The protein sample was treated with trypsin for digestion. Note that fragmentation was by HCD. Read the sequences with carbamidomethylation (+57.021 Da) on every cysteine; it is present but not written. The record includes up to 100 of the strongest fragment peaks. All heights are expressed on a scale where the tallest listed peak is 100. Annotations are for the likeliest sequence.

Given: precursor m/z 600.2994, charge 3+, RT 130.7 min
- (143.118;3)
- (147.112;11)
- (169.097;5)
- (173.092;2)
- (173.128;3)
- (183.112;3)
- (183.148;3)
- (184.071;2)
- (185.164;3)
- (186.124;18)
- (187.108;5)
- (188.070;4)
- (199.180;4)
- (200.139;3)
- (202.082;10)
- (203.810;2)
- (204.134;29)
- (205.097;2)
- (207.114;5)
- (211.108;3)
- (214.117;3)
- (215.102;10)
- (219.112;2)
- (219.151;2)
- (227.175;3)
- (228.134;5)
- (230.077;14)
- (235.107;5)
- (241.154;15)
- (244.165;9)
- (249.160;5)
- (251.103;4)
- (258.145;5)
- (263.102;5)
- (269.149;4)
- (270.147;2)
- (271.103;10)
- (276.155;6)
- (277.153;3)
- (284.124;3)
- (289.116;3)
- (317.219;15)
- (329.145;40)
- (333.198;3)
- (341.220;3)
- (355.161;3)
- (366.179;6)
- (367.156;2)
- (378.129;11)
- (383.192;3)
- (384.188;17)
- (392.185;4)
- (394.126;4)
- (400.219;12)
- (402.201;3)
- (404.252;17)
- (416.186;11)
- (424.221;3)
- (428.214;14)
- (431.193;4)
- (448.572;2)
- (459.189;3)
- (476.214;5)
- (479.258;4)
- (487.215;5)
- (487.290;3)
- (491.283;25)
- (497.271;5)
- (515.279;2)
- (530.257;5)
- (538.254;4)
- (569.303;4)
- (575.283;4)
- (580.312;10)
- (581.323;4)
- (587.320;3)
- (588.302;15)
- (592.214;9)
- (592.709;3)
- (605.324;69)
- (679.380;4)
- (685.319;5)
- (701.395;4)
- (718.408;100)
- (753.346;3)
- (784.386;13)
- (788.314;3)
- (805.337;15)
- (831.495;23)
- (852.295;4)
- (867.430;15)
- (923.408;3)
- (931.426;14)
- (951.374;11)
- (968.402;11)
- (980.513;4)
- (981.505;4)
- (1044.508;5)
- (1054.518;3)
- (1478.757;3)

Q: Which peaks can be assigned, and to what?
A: [(147.112, "y(1)"), (184.071, "int NS-H2O"), (186.124, "y(2)-H2O"), (187.108, "a(2)"), (199.180, "int IL-CO"), (200.139, "int LN-CO"), (202.082, "int NS"), (204.134, "y(2)"), (214.117, "int NV"), (215.102, "b(2)"), (227.175, "int IL"), (228.134, "int LN"), (230.077, "int DN"), (235.107, "int FD-CO"), (249.160, "int YI-CO"), (258.145, "int SIG"), (263.102, "int FD"), (271.103, "int NSS-H2O"), (277.153, "int YI"), (289.116, "int NSS"), (317.219, "y(3)"), (329.145, "b(3)"), (341.220, "int ILN"), (378.129, "int FDD"), (392.185, "int DYI"), (394.126, "int DDY"), (400.219, "a(4)"), (402.201, "int LNSS"), (404.252, "y(4)"), (428.214, "b(4)"), (476.214, "int DNVF"), (491.283, "y(5)"), (575.283, "b(5)"), (587.320, "y(6)-H2O"), (588.302, "y(6)-NH3"), (605.324, "y(6)"), (718.408, "y(7)"), (784.386, "y(14)-NH3^2"), (788.314, "b(7)-NH3"), (805.337, "b(7)"), (831.495, "y(8)"), (951.374, "b(8)-NH3"), (968.402, "b(8)")]

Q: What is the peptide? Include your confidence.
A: VDNVFDDYILNSSIGK - 99%

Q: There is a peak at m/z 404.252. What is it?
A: The signal at m/z 404.252 is annotated y(4): the last 4 residues (SIGK), charge 1+.